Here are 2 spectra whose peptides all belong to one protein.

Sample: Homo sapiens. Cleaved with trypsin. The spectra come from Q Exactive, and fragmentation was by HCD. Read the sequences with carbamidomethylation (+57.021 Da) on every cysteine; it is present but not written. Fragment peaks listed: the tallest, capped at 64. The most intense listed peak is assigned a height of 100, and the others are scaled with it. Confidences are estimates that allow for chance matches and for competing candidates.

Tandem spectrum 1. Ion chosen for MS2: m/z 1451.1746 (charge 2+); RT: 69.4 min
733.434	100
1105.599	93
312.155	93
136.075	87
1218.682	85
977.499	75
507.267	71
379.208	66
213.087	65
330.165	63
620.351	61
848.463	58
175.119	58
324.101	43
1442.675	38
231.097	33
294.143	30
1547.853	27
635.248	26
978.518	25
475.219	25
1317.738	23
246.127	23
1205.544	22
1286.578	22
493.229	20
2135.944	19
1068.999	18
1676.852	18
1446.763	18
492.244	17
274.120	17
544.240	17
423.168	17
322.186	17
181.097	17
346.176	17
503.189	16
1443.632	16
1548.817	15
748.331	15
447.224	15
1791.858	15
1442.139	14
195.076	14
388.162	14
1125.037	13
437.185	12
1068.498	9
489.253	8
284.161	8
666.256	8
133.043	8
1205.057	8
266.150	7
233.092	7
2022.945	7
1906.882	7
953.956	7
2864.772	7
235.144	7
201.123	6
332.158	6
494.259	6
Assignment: ETVYCLNDDDETEVLKEDIIQGFR
Assignment confidence: 99%
Explained peaks: y1 = 175.12, y2 = 322.19, y3 = 379.21, y4 = 507.27, y5 = 620.35, y6 = 733.43, y7 = 848.46, y8 = 977.50, y9 = 1105.60, y10 = 1218.68, y11 = 1317.74, y13 = 1547.85, y18^2+ = 1068.50, y19^2+ = 1125.04, y20^2+ = 1205.06, b2 = 231.10, b3 = 330.17, b4 = 493.23, y4-H2O = 489.25, b2-H2O = 213.09, b3-H2O = 312.16, b4-H2O = 475.22, b5-H2O = 635.25, b6-H2O = 748.33, precursor-NH3^2+ = 1442.68, int(TV) = 201.12, int(CL-CO) = 246.13, int(CL) = 274.12, int(YC) = 324.10, int(CLN) = 388.16, int(VYC) = 423.17, int(YCL) = 437.19, int(CLND) = 503.19, immonium C(cam) = 133.04, immonium Y = 136.08, y18^2+ iso1 = 1069.00

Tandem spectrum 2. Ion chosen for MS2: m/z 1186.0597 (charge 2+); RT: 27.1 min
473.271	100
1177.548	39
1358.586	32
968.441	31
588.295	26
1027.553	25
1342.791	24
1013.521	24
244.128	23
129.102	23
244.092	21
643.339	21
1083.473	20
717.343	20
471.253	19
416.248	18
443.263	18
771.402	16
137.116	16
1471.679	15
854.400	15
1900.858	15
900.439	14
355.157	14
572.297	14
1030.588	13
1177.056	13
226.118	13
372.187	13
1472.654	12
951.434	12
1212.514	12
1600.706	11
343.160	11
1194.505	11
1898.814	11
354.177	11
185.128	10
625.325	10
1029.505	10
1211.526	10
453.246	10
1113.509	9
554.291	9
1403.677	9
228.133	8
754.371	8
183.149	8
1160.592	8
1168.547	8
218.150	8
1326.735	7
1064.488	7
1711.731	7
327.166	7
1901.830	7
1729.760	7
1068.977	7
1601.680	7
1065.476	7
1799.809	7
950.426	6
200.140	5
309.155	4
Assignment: KDQVTAQEIFQDNHEDGPTAK
Assignment confidence: 99%
Explained peaks: y2 = 218.15, y4 = 416.25, y5 = 473.27, y6 = 588.30, y7 = 717.34, y8 = 854.40, y9 = 968.44, y10 = 1083.47, y11 = 1211.53, y12 = 1358.59, y13 = 1471.68, y14 = 1600.71, y16 = 1799.81, y17 = 1900.86, y19^2+ = 1064.49, b2 = 244.13, b3 = 372.19, b4 = 471.25, b5 = 572.30, b6 = 643.34, b7 = 771.40, b8 = 900.44, b9 = 1013.52, b10 = 1160.59, b12 = 1403.68, y1-H2O = 129.10, y2-H2O = 200.14, y9-H2O = 950.43, y11-NH3 = 1194.51, y15-NH3 = 1711.73, y20-NH3^2+ = 1113.51, b2-H2O = 226.12, b3-H2O = 354.18, b3-NH3 = 355.16, b4-H2O = 453.25, b5-H2O = 554.29, b6-H2O = 625.33, b7-NH3 = 754.37, b19-NH3^2+ = 1068.98, a4 = 443.26, precursor-H2O^2+ = 1177.06, precursor-NH3^2+ = 1177.55, int(QV) = 228.13, int(DQ) = 244.09, int(GPTA) = 327.17, int(DQV) = 343.16

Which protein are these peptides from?
X-ray repair cross-complementing protein 5 (XRCC5, P13010).

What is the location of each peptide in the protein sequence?
ETVYCLNDDDETEVLKEDIIQGFR (292-315), KDQVTAQEIFQDNHEDGPTAK (545-565).

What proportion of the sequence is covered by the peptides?
They cover 6% of the protein, 45 of its 732 residues.